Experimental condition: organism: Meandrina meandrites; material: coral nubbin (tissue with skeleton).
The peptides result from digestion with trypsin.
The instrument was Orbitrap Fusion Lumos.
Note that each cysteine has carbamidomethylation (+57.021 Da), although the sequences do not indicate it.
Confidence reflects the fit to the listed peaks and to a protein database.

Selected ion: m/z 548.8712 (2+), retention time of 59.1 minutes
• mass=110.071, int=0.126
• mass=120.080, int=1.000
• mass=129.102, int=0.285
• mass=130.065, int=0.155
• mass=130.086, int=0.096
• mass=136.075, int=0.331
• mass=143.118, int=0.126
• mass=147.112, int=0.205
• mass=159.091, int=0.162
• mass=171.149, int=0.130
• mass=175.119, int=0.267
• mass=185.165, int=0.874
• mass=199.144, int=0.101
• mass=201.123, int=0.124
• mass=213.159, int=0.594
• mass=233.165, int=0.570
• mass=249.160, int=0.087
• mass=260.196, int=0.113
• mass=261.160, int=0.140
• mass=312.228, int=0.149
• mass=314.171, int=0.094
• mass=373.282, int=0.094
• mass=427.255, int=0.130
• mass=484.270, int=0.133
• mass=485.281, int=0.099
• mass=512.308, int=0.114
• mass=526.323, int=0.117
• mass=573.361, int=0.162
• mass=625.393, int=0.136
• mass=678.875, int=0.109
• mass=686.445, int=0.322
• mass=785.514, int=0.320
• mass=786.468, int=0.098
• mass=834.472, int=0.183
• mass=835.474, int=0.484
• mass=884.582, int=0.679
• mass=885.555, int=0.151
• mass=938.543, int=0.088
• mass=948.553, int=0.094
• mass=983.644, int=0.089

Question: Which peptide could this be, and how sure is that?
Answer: IVVVLAELIK
Conf.: secure, 99%
Alternatives: nothing close

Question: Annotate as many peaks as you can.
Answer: y1 147.112, y2 260.196, y3 373.282, y5 573.361, y6 686.445, y7 785.514, y8 884.582, y9 983.644, b2 213.159, b3 312.228, y1-18 129.102, y1-17 130.086, a2 185.165, internal LAE 314.171, internal LAEL 427.255

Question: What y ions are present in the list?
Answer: y1, y2, y3, y5, y6, y7, y8 and y9.

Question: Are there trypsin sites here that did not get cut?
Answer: There are none.

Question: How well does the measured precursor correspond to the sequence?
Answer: Calculated m/z: 548.8706; error: +1.0 ppm.

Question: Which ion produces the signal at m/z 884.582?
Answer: The peak at m/z 884.582 is y8: the last 8 residues (VVLAELIK), charge 1+.